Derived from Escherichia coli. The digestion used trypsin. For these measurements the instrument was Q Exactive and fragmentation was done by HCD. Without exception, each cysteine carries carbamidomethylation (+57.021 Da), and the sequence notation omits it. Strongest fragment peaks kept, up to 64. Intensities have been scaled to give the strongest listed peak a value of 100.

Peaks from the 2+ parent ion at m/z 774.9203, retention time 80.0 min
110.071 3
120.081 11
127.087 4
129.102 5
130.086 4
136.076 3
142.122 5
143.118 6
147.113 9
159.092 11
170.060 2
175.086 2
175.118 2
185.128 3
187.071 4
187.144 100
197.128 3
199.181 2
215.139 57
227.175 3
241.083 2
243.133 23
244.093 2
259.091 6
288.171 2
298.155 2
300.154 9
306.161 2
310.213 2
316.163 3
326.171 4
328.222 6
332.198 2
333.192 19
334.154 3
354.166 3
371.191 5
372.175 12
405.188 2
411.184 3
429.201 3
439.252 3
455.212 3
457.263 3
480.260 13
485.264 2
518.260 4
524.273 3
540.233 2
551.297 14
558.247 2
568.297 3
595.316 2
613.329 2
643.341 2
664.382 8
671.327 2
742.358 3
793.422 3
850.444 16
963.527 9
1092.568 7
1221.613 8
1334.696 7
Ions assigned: 120.081 F immonium; 129.102 y1-H2O; 130.086 y1-NH3; 147.113 y1; 159.092 W immonium; 185.128 IA internal; 187.071 GE internal; 187.144 a2; 197.128 b2-H2O; 199.181 IL-CO internal; 215.139 b2; 227.175 IL internal; 241.083 EE-H2O internal; 243.133 LE internal; 259.091 EE internal; 300.154 ELG internal; 306.161 FW-CO internal; 310.213 b3-H2O; 316.163 y2-NH3; 328.222 b3; 332.198 IAF internal; 333.192 y2; 334.154 FW internal; 354.166 LEE-H2O internal; 371.191 GEIA internal; 372.175 LEE internal; 439.252 b4-H2O; 457.263 b4; 480.260 y3; 551.297 y4; 568.297 b5-H2O; 664.382 y5; 793.422 y6; 850.444 y7; 963.527 y8; 1092.568 y9; 1221.613 y10; 1334.696 y11
Peptide matches:
* TILEELGEIAFWK (confidence 99%)
PTMs: none; Elemental formula: C74H113N15O21; Calculated monoisotopic mass: 1547.8235 Da; Mass error: +1.6 ppm; Explained intensity: 85%; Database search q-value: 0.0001; Protein: Molybdopterin molybdenumtransferase (moeA, P12281); Position in protein: 263-275; Neutral mass: 1547.826 Da